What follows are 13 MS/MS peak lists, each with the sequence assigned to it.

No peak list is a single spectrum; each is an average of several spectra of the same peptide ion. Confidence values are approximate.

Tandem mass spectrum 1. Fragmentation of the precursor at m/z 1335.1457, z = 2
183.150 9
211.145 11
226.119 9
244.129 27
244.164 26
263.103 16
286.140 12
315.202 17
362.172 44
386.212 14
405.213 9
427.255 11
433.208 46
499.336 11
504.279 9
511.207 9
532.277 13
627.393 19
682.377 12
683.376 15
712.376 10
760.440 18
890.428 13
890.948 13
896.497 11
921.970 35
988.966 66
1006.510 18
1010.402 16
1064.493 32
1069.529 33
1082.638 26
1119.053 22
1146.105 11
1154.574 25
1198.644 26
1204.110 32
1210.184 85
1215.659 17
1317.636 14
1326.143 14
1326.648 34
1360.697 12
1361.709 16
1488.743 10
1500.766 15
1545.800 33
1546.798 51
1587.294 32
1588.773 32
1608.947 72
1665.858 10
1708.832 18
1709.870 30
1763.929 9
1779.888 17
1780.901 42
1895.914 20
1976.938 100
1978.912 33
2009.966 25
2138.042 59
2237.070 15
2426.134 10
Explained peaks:
| m/z | ion |
|---|---|
| 244.164 | y2 +PK |
| 499.336 | y4 +RV |
| 627.393 | y5 +Q |
| 1198.644 | y10 |
| 1361.709 | y11 +Y |
| 1546.798 | y13 +GQ |
| 1709.870 | y14 +Y |
| 1780.901 | y15 +A |
| 890.948 | y15(2+) |
| 1895.914 | y16 +D |
| 2009.966 | y17 +N |
| 2138.042 | y19 +GA |
| 1069.529 | y19(2+) |
| 2237.070 | y20 +V |
| 1119.053 | y20(2+) |
| 1154.574 | y21(2+) +A |
| 1204.110 | y22(2+) +V |
| 263.103 | b2 +FD |
| 362.172 | b3 +V |
| 433.208 | b4 +A |
| 532.277 | b5 +V |
| 2426.134 | b22 |
| 405.213 | a4 |
| 504.279 | a5 |
| 1326.143 | precursor-H2O(2+) |
| 1326.648 | precursor-NH3(2+) |
| 286.140 | int. DVA |
Call: FDVAVGANDAYGQYDEN[+0.9840]LVQRVPK, probability 0.95
Modified residues: deamidation on N17; Elemental formula: C118H177N31O40

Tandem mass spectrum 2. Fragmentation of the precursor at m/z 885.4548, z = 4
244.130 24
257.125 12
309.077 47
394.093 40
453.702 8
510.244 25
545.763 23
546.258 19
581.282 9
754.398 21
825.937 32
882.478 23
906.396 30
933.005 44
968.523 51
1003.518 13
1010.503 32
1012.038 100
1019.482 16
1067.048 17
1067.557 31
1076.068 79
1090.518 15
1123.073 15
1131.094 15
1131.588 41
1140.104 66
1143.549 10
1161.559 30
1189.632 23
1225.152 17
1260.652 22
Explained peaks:
| m/z | ion |
|---|---|
| 825.937 | y13(2+) |
| 882.478 | y14(2+) +I |
| 933.005 | y15(2+) +T |
| 968.523 | y16(2+) +A |
| 1012.038 | y17(2+) +S |
| 1076.068 | y18(2+) +Q |
| 1140.104 | y19(2+) +Q |
| 1189.632 | y20(2+) +V |
| 1225.152 | y21(2+) +A |
| 906.396 | b9 |
| 1019.482 | b10 +L |
| 1090.518 | b11 +A |
| 1161.559 | b12 +A |
| 1003.518 | y17-NH3(2+) |
| 1067.557 | y18-NH3(2+) |
| 1131.094 | y19-H2O(2+) |
| 1131.588 | y19-NH3(2+) |
| 1143.549 | b12-H2O |
| 257.125 | int. QQ |
Call: FASGSQAEQLAAVQQSATINQAWQTLRHPLMR, probability 0.90
Modified residues: none; Elemental formula: C153H244N48O47S

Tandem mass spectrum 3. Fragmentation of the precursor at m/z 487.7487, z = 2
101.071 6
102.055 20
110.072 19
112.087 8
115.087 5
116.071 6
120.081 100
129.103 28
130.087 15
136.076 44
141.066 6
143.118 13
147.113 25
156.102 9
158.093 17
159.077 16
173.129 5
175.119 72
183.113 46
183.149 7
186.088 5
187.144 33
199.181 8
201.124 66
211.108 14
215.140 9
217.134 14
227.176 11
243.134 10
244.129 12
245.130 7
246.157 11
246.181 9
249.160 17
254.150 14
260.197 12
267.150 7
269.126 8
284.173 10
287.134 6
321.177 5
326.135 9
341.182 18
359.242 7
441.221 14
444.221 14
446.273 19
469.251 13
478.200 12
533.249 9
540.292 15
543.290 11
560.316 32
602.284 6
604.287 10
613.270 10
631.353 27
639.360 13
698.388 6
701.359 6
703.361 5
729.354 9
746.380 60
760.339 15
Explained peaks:
| m/z | ion |
|---|---|
| 175.119 | y1 +R |
| 246.157 | y2 +A |
| 359.242 | y3 +L |
| 446.273 | y4 +S |
| 560.316 | y5 +N |
| 631.353 | y6 +A |
| 746.380 | y7 +N[+0.9840] |
| 158.093 | y1-NH3 |
| 543.290 | y5-NH3 |
| 211.108 | b2-H2O |
| 326.135 | b3-H2O |
| 102.055 | a1 |
| 201.124 | a2 |
| 112.087 | imm(R-NH3) |
Call: EVN[+0.9840]ANSLAR, probability 0.99
Modified residues: deamidation on N3; Elemental formula: C39H67N13O16

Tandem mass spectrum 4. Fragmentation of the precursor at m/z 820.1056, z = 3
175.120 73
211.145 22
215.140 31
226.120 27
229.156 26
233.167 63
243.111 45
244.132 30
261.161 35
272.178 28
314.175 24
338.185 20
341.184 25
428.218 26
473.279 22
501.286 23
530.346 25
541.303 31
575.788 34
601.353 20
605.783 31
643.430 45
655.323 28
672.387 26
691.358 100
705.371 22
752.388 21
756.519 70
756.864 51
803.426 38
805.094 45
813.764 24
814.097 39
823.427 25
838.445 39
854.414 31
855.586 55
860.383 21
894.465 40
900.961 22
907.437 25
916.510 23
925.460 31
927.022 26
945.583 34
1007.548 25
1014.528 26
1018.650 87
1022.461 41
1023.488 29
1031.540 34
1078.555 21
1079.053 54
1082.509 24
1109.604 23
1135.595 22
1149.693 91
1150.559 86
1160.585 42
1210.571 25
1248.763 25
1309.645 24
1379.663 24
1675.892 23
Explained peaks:
| m/z | ion |
|---|---|
| 175.120 | y1 +R |
| 530.346 | y4 +NLK |
| 643.430 | y5 +L |
| 756.519 | y6 +L |
| 855.586 | y7 +V |
| 1018.650 | y8 +Y |
| 1149.693 | y9 +M |
| 1248.763 | y10 +V |
| 927.022 | y16(2+) |
| 243.111 | b3 +GGQ |
| 1082.509 | b11 |
| 1210.571 | b12 +Q |
| 605.783 | b12(2+) |
| 1309.645 | b13 +V |
| 655.323 | b13(2+) |
| 1078.555 | b20(2+) |
| 1079.053 | b20(2+) M+1 |
Call: GGQVTYHGPGQQVMYVLLNLKR, probability 0.99
Modified residues: none; Elemental formula: C110H176N32O30S

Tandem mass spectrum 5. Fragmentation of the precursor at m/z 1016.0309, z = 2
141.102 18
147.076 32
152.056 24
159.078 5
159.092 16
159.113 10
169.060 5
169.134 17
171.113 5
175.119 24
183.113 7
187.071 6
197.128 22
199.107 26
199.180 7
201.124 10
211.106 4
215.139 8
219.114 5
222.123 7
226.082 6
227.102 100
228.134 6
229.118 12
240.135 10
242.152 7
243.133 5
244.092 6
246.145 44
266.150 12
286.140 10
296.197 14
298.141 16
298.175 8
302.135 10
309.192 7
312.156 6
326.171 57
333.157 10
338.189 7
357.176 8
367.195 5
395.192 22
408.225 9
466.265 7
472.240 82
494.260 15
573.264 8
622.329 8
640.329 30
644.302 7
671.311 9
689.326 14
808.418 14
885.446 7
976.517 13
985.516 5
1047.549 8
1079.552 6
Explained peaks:
| m/z | ion |
|---|---|
| 147.076 | y1 +Q |
| 246.145 | y2 +V |
| 472.240 | y4 +PE |
| 640.329 | y6 +PA |
| 808.418 | y8 +PA |
| 976.517 | y10 +PA |
| 1047.549 | y11 +A |
| 333.157 | b3 +FGQ |
| 689.326 | b7 |
| 885.446 | b9 +PV |
| 228.134 | y2-H2O |
| 229.118 | y2-NH3 |
| 357.176 | y3-H2O |
| 671.311 | b7-H2O |
| 240.135 | int. APA |
| 266.150 | int. PAP |
| 286.140 | int. GEV |
| 296.197 | int. PVV |
| 298.141 | int. APE |
| 326.171 | int. PEV |
| 395.192 | int. PAPE |
| 494.260 | int. PAPEV |
Call: FGQGEVAPVVAPAPAPAPEVQ, probability 0.99
Modified residues: none; Elemental formula: C93H143N23O28

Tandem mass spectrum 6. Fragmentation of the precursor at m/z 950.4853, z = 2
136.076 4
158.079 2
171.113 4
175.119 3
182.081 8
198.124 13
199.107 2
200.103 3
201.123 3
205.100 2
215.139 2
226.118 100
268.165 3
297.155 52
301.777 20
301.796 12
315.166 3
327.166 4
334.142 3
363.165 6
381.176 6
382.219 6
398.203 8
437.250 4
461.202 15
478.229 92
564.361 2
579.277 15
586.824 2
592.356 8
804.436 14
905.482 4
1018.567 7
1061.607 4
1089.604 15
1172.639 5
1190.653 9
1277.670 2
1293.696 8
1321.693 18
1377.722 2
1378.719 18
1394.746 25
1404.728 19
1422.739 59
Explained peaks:
| m/z | ion |
|---|---|
| 182.081 | y1 +Y |
| 381.176 | y3 +QA |
| 478.229 | y4 +P |
| 579.277 | y5 +T |
| 226.118 | b3 +GAP |
| 382.219 | b4 +R |
| 592.356 | b6 +PL |
| 804.436 | b8 +PD |
| 905.482 | b9 +T |
| 1018.567 | b10 +L |
| 1089.604 | b11 +A |
| 1190.653 | b12 +T |
| 1321.693 | b13 +M |
| 1422.739 | b14 +T |
| 363.165 | y3-H2O |
| 461.202 | y4-NH3 |
| 1172.639 | b12-H2O |
| 586.824 | b12-H2O(2+) |
| 1404.728 | b14-H2O |
| 198.124 | a3 |
| 564.361 | a6 |
| 1061.607 | a11 |
| 1293.696 | a13 |
| 1394.746 | a14 |
| 171.113 | int. TP-CO |
| 199.107 | int. TP |
| 200.103 | int. QA |
| 215.139 | int. TL |
| 297.155 | int. PQA |
| 327.166 | int. TPQ |
| 334.142 | int. TMT |
| 398.203 | int. TPQA |
| 136.076 | imm(Y) |
Call: GAPRPLPDTLATMTPQAY, probability 0.99
Modified residues: none; Elemental formula: C84H134N22O26S

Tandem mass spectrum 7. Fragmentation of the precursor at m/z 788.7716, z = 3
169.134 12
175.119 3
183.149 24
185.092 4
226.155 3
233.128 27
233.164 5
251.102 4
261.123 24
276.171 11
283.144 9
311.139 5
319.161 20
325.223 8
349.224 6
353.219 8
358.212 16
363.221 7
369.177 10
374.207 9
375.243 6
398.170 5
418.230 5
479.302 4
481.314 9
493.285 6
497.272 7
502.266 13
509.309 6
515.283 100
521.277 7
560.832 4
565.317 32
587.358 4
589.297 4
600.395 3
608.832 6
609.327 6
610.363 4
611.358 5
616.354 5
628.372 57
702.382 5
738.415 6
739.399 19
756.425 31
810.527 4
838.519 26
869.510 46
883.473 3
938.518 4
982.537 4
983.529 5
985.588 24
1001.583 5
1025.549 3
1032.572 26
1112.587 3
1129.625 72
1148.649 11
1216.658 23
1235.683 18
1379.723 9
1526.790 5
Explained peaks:
| m/z | ion |
|---|---|
| 319.161 | y3 +GDK |
| 418.230 | y4 +V |
| 515.283 | y5 +P |
| 756.425 | y7 +QL |
| 869.510 | y8 +L |
| 1032.572 | y9 +Y |
| 1129.625 | y10 +P |
| 565.317 | y10(2+) |
| 1216.658 | y11 +S |
| 608.832 | y11(2+) |
| 1379.723 | y12 +Y |
| 1526.790 | y13 +F |
| 276.171 | b2 +FK |
| 375.243 | b3 +V |
| 363.221 | b7(2+) |
| 838.519 | b8 +I |
| 985.588 | b9 +F |
| 1148.649 | b10 +Y |
| 1235.683 | b11 +S |
| 497.272 | y5-H2O |
| 738.415 | y7-H2O |
| 739.399 | y7-NH3 |
| 358.212 | b3-NH3 |
| 611.358 | b6-NH3 |
| 810.527 | a8 |
| 185.092 | int. SP |
| 233.128 | int. PY-CO |
| 251.102 | int. YS |
| 261.123 | int. PY |
| 283.144 | int. FY-CO |
| 311.139 | int. FY |
| 353.219 | int. VGPV |
| 369.177 | int. PVGD |
| 374.207 | int. PYL |
| 398.170 | int. FYS |
| 502.266 | int. PYLQ |
| 521.277 | int. PIFY |
| 609.327 | y11(2+) M+1 |
Call: FKVGPVPIFYSPYLQLPVGDK, probability 0.99
Modified residues: none; Elemental formula: C117H174N24O28

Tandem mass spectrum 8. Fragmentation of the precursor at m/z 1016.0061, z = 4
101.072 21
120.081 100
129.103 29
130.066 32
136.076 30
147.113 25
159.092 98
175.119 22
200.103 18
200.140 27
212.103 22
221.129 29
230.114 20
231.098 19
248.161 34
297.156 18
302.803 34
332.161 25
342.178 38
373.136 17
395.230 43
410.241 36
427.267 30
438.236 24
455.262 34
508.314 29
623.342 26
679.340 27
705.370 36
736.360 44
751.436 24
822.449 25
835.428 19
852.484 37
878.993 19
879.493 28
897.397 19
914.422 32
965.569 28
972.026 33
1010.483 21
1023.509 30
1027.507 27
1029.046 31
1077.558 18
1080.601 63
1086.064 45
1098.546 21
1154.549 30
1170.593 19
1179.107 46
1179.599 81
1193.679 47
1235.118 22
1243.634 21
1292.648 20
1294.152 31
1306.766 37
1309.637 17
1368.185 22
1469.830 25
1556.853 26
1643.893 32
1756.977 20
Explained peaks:
| m/z | ion |
|---|---|
| 147.113 | y1 +K |
| 248.161 | y2 +T |
| 395.230 | y3 +F |
| 508.314 | y4 +I |
| 623.342 | y5 +D |
| 751.436 | y6 +K |
| 852.484 | y7 +T |
| 965.569 | y8 +I |
| 1080.601 | y9 +D |
| 1193.679 | y10 +I |
| 1306.766 | y11 +L |
| 1469.830 | y12 +Y |
| 1556.853 | y13 +S |
| 1643.893 | y14 +S |
| 822.449 | y14(2+) |
| 1756.977 | y15 +L |
| 878.993 | y15(2+) |
| 972.026 | y17(2+) +GE |
| 1029.046 | y18(2+) +N |
| 1086.064 | y19(2+) +N |
| 1179.107 | y20(2+) +W |
| 1243.634 | y21(2+) +E |
| 1294.152 | y22(2+) +T |
| 342.178 | b4 |
| 455.262 | b5 +L |
| 914.422 | b9 |
| 1027.507 | b10 +L |
| 1098.546 | b11 +A |
| 129.103 | y1-H2O |
| 1077.558 | y19-NH3(2+) |
| 1170.593 | y20-NH3(2+) |
| 1235.118 | y21-NH3(2+) |
| 438.236 | b5-NH3 |
| 897.397 | b9-NH3 |
| 1010.483 | b10-NH3 |
| 1309.637 | b13-H2O |
| 200.140 | a3 |
| 427.267 | a5 |
| 200.103 | int. AQ |
| 212.103 | int. QT-H2O |
| 230.114 | int. QT |
| 231.098 | int. TE |
| 373.136 | int. NEE |
| 101.072 | imm(Q) |
| 120.081 | imm(F) |
| 136.076 | imm(Y) |
| 159.092 | imm(W) |
| 879.493 | y15(2+) M+1 |
| 1179.599 | y20(2+) M+1 |
Call: GGLNLSNEELAQTFTEWNNGELSSYLIDITKDIFTK, probability 0.99
Modified residues: none; Elemental formula: C181H278N44O62

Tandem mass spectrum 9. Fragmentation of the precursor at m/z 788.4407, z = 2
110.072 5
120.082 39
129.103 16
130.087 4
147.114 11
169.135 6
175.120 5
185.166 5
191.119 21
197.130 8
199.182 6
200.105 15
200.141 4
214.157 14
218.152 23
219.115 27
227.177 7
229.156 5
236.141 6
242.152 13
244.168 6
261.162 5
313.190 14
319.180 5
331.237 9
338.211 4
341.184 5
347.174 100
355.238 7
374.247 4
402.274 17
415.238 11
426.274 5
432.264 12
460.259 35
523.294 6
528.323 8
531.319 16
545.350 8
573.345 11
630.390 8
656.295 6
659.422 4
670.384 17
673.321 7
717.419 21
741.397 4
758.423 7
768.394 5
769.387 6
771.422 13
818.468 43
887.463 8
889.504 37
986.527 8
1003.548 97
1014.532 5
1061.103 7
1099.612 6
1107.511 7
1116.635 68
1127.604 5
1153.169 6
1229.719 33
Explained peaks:
| m/z | ion |
|---|---|
| 147.114 | y1 +K |
| 218.152 | y2 +A |
| 331.237 | y3 +I |
| 402.274 | y4 +A |
| 531.319 | y5 +E |
| 630.390 | y6 +V |
| 717.419 | y7 +S |
| 818.468 | y8 +T |
| 889.504 | y9 +A |
| 1003.548 | y10 +N |
| 1116.635 | y11 +I |
| 1229.719 | y12 +L |
| 219.115 | b2 +FA |
| 347.174 | b3 +Q |
| 460.259 | b4 +L |
| 573.345 | b5 +I |
| 758.423 | b7 +NA |
| 129.103 | y1-H2O |
| 130.087 | y1-NH3 |
| 200.141 | y2-H2O |
| 986.527 | y10-NH3 |
| 1099.612 | y11-NH3 |
| 670.384 | y13-H2O(2+) |
| 741.397 | b7-NH3 |
| 191.119 | a2 |
| 319.180 | a3 |
| 432.264 | a4 |
| 545.350 | a5 |
| 199.182 | int. LI-CO |
| 200.105 | int. AQ |
| 214.157 | int. QL-CO |
| 227.177 | int. LI |
| 242.152 | int. QL |
| 313.190 | int. AQL |
| 355.238 | int. QLI |
| 426.274 | int. AQLI |
| 120.082 | imm(F) |
Call: FAQLINATSVEAIAK, probability 0.99
Modified residues: none; Elemental formula: C71H118N18O22

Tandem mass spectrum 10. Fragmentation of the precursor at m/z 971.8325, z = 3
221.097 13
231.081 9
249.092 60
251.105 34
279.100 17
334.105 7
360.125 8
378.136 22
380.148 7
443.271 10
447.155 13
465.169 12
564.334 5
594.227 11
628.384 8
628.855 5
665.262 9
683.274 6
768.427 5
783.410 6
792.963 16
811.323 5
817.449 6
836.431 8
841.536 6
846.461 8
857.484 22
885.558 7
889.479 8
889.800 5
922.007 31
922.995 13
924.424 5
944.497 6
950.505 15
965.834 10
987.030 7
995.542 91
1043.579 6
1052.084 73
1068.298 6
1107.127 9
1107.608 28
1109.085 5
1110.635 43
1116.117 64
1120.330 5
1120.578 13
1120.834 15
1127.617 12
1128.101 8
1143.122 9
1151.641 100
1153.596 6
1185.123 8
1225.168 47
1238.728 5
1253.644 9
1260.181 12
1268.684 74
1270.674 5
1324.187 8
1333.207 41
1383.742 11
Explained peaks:
| m/z | ion |
|---|---|
| 841.536 | y8 |
| 1110.635 | y11 +PGD |
| 1238.728 | y12 +K |
| 1127.617 | y23(2+) |
| 1185.123 | y24(2+) +D |
| 1253.644 | y25(2+) +H |
| 1383.742 | y27(2+) +FI |
| 944.497 | b9 |
| 995.542 | y10-H2O |
| 965.834 | precursor-H2O(3+) |
| 1128.101 | y23(2+) M+1 |
Call: FFIHDGGVASGWAMQAKPGDKLTVAGPR, probability 0.90
Modified residues: none; Elemental formula: C132H201N37O36S
Further peaks fit a co-eluting peptide: M[+15.9949]TESFAQLFEESLKEIETRPGSIVR [z=3] - b2 249.092, b3 378.136, b4 465.169, y6 628.384, b6 683.274, b8 924.424

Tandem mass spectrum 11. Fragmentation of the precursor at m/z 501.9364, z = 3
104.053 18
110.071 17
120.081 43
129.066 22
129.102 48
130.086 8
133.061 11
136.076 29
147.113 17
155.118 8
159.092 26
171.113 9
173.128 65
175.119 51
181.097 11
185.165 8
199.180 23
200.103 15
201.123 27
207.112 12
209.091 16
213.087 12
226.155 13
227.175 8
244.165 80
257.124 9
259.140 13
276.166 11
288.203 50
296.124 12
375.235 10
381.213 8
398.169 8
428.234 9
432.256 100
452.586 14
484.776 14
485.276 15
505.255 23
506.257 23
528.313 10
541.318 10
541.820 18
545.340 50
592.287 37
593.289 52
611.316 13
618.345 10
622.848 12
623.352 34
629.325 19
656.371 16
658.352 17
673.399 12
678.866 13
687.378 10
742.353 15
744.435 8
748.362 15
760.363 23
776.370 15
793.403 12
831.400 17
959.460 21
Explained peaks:
| m/z | ion |
|---|---|
| 175.119 | y1 +R |
| 276.166 | y2 +T |
| 375.235 | y3 +V |
| 432.256 | y4 +G |
| 545.340 | y5 +L |
| 673.399 | y6 +Q |
| 744.435 | y7 +A |
| 629.325 | b5 |
| 760.363 | b6 +M |
| 831.400 | b7 +A |
| 959.460 | b8 +Q |
| 259.140 | y2-NH3 |
| 528.313 | y5-NH3 |
| 656.371 | y6-NH3 |
| 213.087 | b2-H2O |
| 611.316 | b5-H2O |
| 742.353 | b6-H2O |
| 104.053 | imm(M) |
Call: ETRELMAQLGVTR, probability 0.99
Modified residues: none; Elemental formula: C62H110N20O21S

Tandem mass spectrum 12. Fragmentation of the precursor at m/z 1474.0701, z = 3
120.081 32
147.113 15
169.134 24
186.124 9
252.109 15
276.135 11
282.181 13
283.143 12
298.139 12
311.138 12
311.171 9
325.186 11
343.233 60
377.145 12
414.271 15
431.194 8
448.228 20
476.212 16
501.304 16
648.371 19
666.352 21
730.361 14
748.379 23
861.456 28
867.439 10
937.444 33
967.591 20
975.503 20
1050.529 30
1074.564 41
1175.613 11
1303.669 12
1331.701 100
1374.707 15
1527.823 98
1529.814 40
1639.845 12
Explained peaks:
| m/z | ion |
|---|---|
| 147.113 | y1 +K |
| 343.233 | y3 +PV |
| 414.271 | y4 +A |
| 501.304 | y5 +S |
| 648.371 | y6 +F |
| 937.444 | y8 +C[+57.0215]E |
| 1050.529 | y9 +L |
| 1331.701 | y12 +PAL |
| 666.352 | y12(2+) |
| 1527.823 | y14 +PV |
| 252.109 | b3 +GGH |
| 448.228 | b5 +PV |
| 748.379 | b8 +NSV |
| 861.456 | b9 +L |
| 975.503 | b10 +N |
| 1074.564 | b11 +V |
| 1175.613 | b12 +T |
| 1303.669 | b13 +Q |
| 1374.707 | b14 +A |
| 730.361 | b8-H2O |
| 276.135 | int. FQ |
| 282.181 | int. PAL |
| 283.143 | int. YF-CO |
| 311.138 | int. YF |
| 311.171 | int. PVN |
| 325.186 | int. QPV |
| 120.081 | imm(F) |
Call: GGHPVNSVLNVTQAEQTFVFDN[+0.9840]VYFQPVPALLC[+57.0215]EFSAPVK, probability 0.90
Modified residues: deamidation on N22 and carbamidomethylation on C33; Elemental formula: C203H303N49O60S

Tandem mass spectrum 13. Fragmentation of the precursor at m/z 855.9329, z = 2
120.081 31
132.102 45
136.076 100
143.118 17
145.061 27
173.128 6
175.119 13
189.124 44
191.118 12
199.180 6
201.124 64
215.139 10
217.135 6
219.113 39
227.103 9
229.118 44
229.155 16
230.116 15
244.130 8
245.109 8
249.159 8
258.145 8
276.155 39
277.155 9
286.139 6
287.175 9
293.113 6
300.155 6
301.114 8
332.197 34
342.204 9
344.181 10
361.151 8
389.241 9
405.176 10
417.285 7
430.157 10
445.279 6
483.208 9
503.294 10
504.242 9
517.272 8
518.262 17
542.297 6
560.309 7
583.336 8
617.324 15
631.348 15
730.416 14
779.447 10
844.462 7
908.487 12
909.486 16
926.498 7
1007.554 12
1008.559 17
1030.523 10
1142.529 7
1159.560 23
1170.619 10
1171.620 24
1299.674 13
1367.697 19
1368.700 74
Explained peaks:
| m/z | ion |
|---|---|
| 132.102 | y1 +L |
| 189.124 | y2 +G |
| 276.155 | y3 +S |
| 389.241 | y4 +L |
| 219.113 | b2 +FA |
| 332.197 | b3 +I |
| 445.279 | b4 +I |
| 560.309 | b5 +D |
| 631.348 | b6 +A |
| 730.416 | b7 +V |
| 844.462 | b8 +N |
| 1030.523 | b10 +GE |
| 1159.560 | b11 +E |
| 258.145 | y3-H2O |
| 542.297 | b5-H2O |
| 1142.529 | b11-NH3 |
| 191.118 | a2 |
| 417.285 | a4 |
| 145.061 | int. SG |
| 173.128 | int. LS-CO |
| 201.124 | int. LS |
| 229.118 | int. ID |
| 249.159 | int. YL-CO |
| 277.155 | int. YL |
| 286.139 | int. DAV |
| 293.113 | int. EY |
| 300.155 | int. IDA |
| 301.114 | int. NGE |
| 342.204 | int. IID |
| 430.157 | int. NGEE |
| 120.081 | imm(F) |
| 136.076 | imm(Y) |
Call: FAIIDAVNGEEYLSGL, probability 0.99
Modified residues: none; Elemental formula: C78H119N17O26

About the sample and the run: The specimen is from Escherichia coli. Fragmentation method: HCD.